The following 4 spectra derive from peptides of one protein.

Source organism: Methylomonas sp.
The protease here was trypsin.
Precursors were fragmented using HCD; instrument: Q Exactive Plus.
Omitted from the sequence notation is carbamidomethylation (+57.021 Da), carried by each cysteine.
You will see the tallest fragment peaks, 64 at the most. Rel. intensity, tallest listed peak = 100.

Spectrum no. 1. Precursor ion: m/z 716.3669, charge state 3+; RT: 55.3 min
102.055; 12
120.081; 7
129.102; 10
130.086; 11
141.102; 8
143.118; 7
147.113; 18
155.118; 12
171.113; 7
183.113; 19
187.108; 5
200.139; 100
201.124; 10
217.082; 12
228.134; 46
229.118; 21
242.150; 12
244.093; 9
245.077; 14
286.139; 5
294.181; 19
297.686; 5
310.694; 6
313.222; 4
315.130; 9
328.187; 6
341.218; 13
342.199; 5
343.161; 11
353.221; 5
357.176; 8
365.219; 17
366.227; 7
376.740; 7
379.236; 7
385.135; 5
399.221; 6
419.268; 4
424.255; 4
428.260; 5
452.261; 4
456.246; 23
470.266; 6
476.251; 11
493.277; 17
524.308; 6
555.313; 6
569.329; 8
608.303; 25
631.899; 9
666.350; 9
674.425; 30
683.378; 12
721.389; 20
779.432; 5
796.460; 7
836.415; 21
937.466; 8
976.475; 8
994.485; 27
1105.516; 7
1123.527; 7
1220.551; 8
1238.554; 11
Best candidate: NILDVAGLLDEGTDIDQAFK
Posterior probability: 99%
What each peak is:
102.055: immonium E
120.081: immonium F
129.102: y1-H2O
130.086: y1-NH3
143.118: internal-VA-CO
147.113: y1
171.113: internal-VA
183.113: y3++
200.139: a2
201.124: internal-LD-CO
217.082: internal-TD
228.134: b2
229.118: internal-LD
242.150: internal-AGL
244.093: internal-DQ
245.077: internal-DE
286.139: internal-DVA
294.181: y2
313.222: a3
315.130: internal-DQA
328.187: internal-LDV
341.218: b3
343.161: internal-DVAG
357.176: internal-IDQ
365.219: y3
399.221: internal-LDVA
456.246: b4
476.251: y4-NH3
493.277: y4
555.313: b5
608.303: y5
666.350: b7-NH3
683.378: b7
721.389: y6
779.432: b8-NH3
796.460: b8
836.415: y7
937.466: y8
976.475: y9-H2O
994.485: y9
1105.516: y10-H2O
1123.527: y10
1220.551: y11-H2O
1238.554: y11

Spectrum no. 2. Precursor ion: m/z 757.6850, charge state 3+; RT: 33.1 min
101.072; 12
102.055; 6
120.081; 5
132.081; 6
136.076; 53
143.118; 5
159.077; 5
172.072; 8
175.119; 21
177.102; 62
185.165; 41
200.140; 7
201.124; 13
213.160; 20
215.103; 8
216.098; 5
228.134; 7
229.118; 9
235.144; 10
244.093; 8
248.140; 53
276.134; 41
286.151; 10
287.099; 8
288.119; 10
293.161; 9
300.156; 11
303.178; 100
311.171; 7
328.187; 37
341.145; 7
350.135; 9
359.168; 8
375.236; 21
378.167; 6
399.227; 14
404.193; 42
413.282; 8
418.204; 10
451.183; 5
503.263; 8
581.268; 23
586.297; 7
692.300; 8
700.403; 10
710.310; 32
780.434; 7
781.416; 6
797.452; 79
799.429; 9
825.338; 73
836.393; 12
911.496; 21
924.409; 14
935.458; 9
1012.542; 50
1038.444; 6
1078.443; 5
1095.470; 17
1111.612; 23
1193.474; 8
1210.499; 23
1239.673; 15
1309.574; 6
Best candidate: LVDIATGEYVDGNVDEYDQR
Posterior probability: 99%
What each peak is:
101.072: immonium Q
102.055: immonium E
136.076: immonium Y
159.077: internal-TG
172.072: internal-GN
175.119: y1
185.165: a2
201.124: internal-DI-CO
213.160: b2
215.103: internal-VD
216.098: internal-DQ-CO
229.118: internal-DI
244.093: internal-DQ
286.151: y2-NH3
287.099: internal-DGN
288.119: internal-TGE
300.156: internal-DIA
303.178: y2
328.187: b3
350.135: internal-GEY
378.167: internal-YVD
399.227: internal-VDIA
418.204: y3
451.183: internal-TGEY
581.268: y4
692.300: y5-H2O
710.310: y5
781.416: b8-H2O
825.338: y6
924.409: y7
1038.444: y8
1078.443: y9-NH3
1095.470: y9
1193.474: y10-NH3
1210.499: y10
1309.574: y11

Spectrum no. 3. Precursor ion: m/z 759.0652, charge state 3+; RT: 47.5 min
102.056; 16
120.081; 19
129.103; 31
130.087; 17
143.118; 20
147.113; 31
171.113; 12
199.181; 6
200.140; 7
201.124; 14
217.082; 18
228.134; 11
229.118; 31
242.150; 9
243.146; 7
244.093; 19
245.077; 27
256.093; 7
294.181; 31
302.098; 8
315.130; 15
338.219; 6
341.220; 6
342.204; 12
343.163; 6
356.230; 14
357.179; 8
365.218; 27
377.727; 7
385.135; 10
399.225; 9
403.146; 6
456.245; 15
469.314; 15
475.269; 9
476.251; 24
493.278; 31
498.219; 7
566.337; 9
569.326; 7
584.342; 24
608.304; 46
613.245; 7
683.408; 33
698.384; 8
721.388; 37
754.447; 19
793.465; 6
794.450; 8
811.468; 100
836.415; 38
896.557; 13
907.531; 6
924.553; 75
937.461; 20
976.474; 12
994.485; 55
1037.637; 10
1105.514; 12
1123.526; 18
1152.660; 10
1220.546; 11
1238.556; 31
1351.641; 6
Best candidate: KNILDVAGLLDEGTDIDQAFK
Posterior probability: 99%
What each peak is:
102.056: immonium E
120.081: immonium F
129.103: y1-H2O
130.087: y1-NH3
143.118: internal-VA-CO
147.113: y1
171.113: internal-VA
200.140: internal-NI-CO
201.124: internal-LD-CO
217.082: internal-TD
228.134: internal-NI
229.118: internal-LD
242.150: internal-AGL
243.146: b2
244.093: internal-DQ
245.077: internal-DE
294.181: y2
302.098: internal-DEG
315.130: internal-DQA
338.219: b3-H2O
341.220: internal-NIL
342.204: b6++
343.163: internal-DVAG
356.230: b3
357.179: internal-IDQ
365.218: y3
377.727: b7++
399.225: internal-LDVA
403.146: internal-DEGT
456.245: internal-NILD
469.314: b4
475.269: y4-H2O
476.251: y4-NH3
493.278: y4
584.342: b5
608.304: y5
683.408: b6
721.388: y6
754.447: b7
793.465: b8-H2O
811.468: b8
836.415: y7
896.557: a9
907.531: b9-NH3
924.553: b9
937.461: y8
976.474: y9-H2O
994.485: y9
1037.637: b10
1105.514: y10-H2O
1123.526: y10
1152.660: b11
1220.546: y11-H2O
1238.556: y11
1351.641: y12

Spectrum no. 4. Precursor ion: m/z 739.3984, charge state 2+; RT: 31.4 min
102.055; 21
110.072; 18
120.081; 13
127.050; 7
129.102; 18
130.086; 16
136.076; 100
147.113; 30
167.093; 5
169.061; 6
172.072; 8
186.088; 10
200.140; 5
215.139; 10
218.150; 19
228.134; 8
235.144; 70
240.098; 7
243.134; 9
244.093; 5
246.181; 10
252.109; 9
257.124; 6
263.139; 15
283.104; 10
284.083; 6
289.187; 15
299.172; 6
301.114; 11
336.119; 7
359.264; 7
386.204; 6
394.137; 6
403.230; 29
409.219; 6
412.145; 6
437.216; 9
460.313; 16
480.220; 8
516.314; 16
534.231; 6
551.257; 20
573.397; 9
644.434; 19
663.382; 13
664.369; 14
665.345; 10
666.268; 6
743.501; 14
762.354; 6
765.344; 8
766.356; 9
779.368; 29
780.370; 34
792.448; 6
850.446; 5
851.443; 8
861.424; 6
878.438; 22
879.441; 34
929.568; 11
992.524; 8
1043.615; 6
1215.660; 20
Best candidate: VYGDNGEVALTLVK
Posterior probability: 99%
What each peak is:
102.055: immonium E
129.102: y1-H2O
130.086: y1-NH3
136.076: immonium Y
147.113: y1
235.144: a2
246.181: y2
263.139: b2
283.104: internal-NGE-H2O
301.114: internal-NGE
336.119: internal-YGD
359.264: y3
460.313: y4
573.397: y5
644.434: y6
743.501: y7
929.568: y9
1043.615: y10
1215.660: y12

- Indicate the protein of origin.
  Na(+)-translocating NADH-quinone reductase subunit C (nqrC, A0A177NBD5, Methylomonas koyamae).

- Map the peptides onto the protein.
  KNILDVAGLLDEGTDIDQAFK (76-96), NILDVAGLLDEGTDIDQAFK (77-96), LVDIATGEYVDGNVDEYDQR (103-122), VYGDNGEVALTLVK (222-235).

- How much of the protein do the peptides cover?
  55 of its 286 residues (19%).